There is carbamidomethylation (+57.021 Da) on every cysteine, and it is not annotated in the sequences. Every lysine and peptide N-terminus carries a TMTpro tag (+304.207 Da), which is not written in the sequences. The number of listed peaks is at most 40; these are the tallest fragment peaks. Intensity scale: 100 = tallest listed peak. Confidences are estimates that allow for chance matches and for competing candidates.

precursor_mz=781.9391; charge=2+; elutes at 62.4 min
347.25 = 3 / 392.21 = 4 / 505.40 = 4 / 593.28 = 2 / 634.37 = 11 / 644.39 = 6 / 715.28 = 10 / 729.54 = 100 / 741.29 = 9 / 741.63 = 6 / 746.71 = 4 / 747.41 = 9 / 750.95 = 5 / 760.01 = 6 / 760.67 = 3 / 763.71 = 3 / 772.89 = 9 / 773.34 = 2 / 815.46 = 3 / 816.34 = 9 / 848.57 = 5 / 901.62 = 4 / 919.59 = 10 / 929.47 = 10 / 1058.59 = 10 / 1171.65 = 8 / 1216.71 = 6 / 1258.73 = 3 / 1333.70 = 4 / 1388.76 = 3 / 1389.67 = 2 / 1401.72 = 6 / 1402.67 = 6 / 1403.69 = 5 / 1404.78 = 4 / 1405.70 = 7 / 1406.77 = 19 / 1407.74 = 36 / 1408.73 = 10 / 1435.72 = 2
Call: SIELTAPAEATR 0.99
Modifications: only the fixed ones
Elemental formula: C61[13C]7H116N16[15N]2O23
Intensity explained: 61%
Cleavages seen: 8 of 11
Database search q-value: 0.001
From protein: Ig-like domain repeat protein (KY5_5117, A0A291QFC0)
Taxon: Streptomyces formicae
Measured neutral mass: 1561.864 Da
Interpreted peaks: b4-H2O at 729.54, b3 at 634.37, y9 at 929.47, b6 at 919.59, y10 at 1058.59, y7 at 715.28, y8 at 816.34, precursor-H2O++ at 772.89, b4 at 747.41, y11 at 1171.65, y6 at 644.39, b9 at 1216.71, b5 at 848.57, b1 at 392.21, b2 at 505.40, b6-H2O at 901.62, y3 at 347.25, b11 at 1388.76, b11 13C at 1389.67

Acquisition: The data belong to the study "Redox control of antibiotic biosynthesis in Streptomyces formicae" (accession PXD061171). In terms of species, the sample is from Streptomyces formicae. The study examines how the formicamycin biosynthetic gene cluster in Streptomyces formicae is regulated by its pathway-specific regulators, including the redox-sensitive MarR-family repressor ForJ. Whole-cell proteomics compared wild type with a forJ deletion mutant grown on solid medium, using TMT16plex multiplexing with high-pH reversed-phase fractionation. The sample: material: whole-cell biomass; medium: SFM agar; time: 5 days growth. Protein cleavage by trypsin. The spectra come from Orbitrap Eclipse, and fragmentation was by CID. Fragment tolerance: 0.5 m/z.